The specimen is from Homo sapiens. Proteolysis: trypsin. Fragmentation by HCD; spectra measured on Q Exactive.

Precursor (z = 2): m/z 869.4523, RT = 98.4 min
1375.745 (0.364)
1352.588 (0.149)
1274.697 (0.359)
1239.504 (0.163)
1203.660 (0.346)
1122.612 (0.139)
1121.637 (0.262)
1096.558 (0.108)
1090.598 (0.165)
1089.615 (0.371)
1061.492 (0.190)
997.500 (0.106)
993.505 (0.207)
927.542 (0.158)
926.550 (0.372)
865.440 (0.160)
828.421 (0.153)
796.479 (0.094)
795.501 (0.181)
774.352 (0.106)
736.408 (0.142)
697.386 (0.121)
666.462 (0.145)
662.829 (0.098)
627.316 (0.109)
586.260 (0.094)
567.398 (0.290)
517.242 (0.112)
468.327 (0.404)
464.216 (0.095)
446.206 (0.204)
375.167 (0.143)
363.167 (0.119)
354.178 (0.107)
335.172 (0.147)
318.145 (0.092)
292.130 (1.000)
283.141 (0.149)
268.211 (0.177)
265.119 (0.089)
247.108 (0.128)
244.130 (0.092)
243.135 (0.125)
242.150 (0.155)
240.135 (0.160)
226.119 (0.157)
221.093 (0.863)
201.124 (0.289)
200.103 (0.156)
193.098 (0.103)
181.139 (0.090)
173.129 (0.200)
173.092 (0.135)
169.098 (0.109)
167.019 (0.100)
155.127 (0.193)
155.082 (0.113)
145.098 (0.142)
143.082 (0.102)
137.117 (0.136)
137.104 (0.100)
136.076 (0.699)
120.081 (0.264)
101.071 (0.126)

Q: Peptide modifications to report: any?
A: Yes. Modification list: a heavy SILAC label on K16.

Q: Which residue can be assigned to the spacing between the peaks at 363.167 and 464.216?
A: The two peaks differ by 101.049; this matches threonine (T), residue mass 101.048.

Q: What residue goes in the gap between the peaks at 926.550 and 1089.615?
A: Delta = 163.065; match: tyrosine (Y) (residue mass 163.063).

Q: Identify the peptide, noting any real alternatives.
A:
  YGAATANYMEVVSLLK[Label:13C(6)15N(2)] (confidence 0.99)

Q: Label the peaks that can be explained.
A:
ion	m/z
y1	155.127
y2	268.211
y4	468.327
y5	567.398
y6	666.462
y7	795.501
y8	926.550
y9	1089.615
y10	1203.660
y11	1274.697
y12	1375.745
b2	221.093
b3	292.130
b4	363.167
b5	464.216
y1-H2O	137.117
b5-H2O	446.206
b6-H2O	517.242
a2	193.098
a4	335.172
int(AA)	143.082
int(AT-CO)	145.098
int(AT-H2O)	155.082
int(AT)	173.092
int(SL-CO)	173.129
int(GAA)	200.103
int(SL)	201.124
int(AAT-H2O)	226.119
int(AAT)	244.130
imm(Y)	136.076

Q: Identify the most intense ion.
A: Ion: b3. m/z: 292.130. Corresponds to the first 3 residues (YGA), charge 1+.